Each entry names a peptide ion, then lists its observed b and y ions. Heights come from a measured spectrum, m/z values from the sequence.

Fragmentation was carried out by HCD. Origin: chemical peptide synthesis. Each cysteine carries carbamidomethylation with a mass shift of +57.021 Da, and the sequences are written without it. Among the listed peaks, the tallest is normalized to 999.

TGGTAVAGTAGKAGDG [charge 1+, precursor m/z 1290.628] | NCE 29
388.1827 170 b5+
447.2198 220 y5+
487.2511 160 b6+
504.2412 450 y6+
558.2882 100 b7+
575.2784 470 y7+
615.3097 80 b8+
676.3260 270 y8+
716.3574 90 b9+
733.3475 889 y9+
787.3945 170 b10+
804.3846 769 y10+
844.4159 90 b11+
903.4531 270 y11+
972.5109 370 b12+
974.4902 90 y12+
1043.5480 999 b13+
1075.5378 100 y13+
1100.5695 200 b14+
1132.5593 120 y14+
1215.5964 899 b15+

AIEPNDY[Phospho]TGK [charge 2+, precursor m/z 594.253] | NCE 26
147.1128 10 y1+
185.1284 500 b2+
204.1343 30 y2+
305.1819 50 y3+
314.1711 160 b3+
389.1444 40 y6++
437.6707 480 y7++
502.1920 120 y8++
548.2116 50 y4+
558.7341 10 y9++
663.2385 50 y5+
777.2815 60 y6+
874.3342 999 y7+
1003.3768 140 y8+

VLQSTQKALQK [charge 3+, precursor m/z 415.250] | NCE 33
147.1128 595 y1+
213.1598 309 b2+
275.1714 309 y2+
341.2183 48 b3+
358.2267 48 y6++
388.2554 297 y3+
408.7505 119 y7++
452.2665 357 y8++
459.2926 583 y4+
516.2958 380 y9++
572.8379 226 y10++
587.3875 476 y5+
715.4461 238 y6+
816.4938 452 y7+
903.5258 999 y8+

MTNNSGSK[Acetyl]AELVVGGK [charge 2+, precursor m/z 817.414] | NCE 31
147.1128 120 y1+
204.1343 160 y2+
233.0954 140 b2+
261.1557 999 y3+
347.1384 80 b3+
360.2242 819 y4+
459.2926 350 y5+
461.1813 90 b4+
548.2133 100 b5+
572.3766 260 y6+
701.4192 300 y7+
751.8941 20 y15++
772.4564 470 y8+
942.5618 220 y9+
1029.5939 230 y10+
1086.6154 649 y11+
1173.6473 450 y12+
1287.6903 220 y13+
1401.7333 100 y14+

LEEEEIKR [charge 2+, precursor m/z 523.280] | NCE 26
175.1190 120 y1+
243.1339 539 b2+
303.2139 60 y2+
372.1765 100 b3+
402.2165 350 y6++
416.2980 90 y3+
466.7378 330 y7++
501.2191 30 b4+
545.3406 170 y4+
630.2617 40 b5+
674.3832 290 y5+
743.3458 20 b6+
803.4258 999 y6+
932.4683 250 y7+

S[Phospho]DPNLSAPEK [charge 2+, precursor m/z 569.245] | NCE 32
147.1128 260 y1+
276.1554 40 y2+
373.2082 749 y3+
428.2322 999 y8++
444.2453 280 y4+
531.2773 490 y5+
644.3614 390 y6+
758.4043 649 y7+
855.4570 430 y8+
970.4840 40 y9+

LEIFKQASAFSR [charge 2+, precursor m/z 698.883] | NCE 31
175.1190 111 y1+
243.1339 999 b2+
262.1510 37 y2+
356.2180 444 b3+
409.2194 74 y3+
447.7432 259 y8++
480.2565 74 y4+
503.2864 74 b4+
521.2775 296 y9++
567.2885 222 y5+
577.8195 407 y10++
638.3256 444 y6+
642.3408 185 y11++
759.4399 74 b6+
766.3842 740 y7+
894.4792 333 y8+
1041.5476 296 y9+
1154.6317 111 y10+